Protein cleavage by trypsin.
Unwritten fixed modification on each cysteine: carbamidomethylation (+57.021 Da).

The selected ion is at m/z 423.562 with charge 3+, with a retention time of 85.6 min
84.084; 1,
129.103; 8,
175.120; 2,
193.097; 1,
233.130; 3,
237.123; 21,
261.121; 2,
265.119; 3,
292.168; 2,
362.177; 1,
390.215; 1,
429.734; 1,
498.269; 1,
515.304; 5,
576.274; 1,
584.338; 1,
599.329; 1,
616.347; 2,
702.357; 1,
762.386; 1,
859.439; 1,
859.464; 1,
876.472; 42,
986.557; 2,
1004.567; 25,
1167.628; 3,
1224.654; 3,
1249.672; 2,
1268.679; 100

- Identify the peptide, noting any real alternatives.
  TYKPYTPSRR
Estimated confidence: 99%

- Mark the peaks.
    175.120 y1
  237.123 a2
  265.119 b2
  292.168 int. YK
  390.215 y6 2+
  429.734 y7-H2O 2+
  498.269 y4-NH3
  515.304 y4
  599.329 y5-NH3
  616.347 y5
  702.357 int. PYTPSR
  762.386 y6-NH3
  859.439 y7-NH3
  876.472 y7
  986.557 y8-H2O
  1004.567 y8
  1167.628 y9
  1268.679 precursor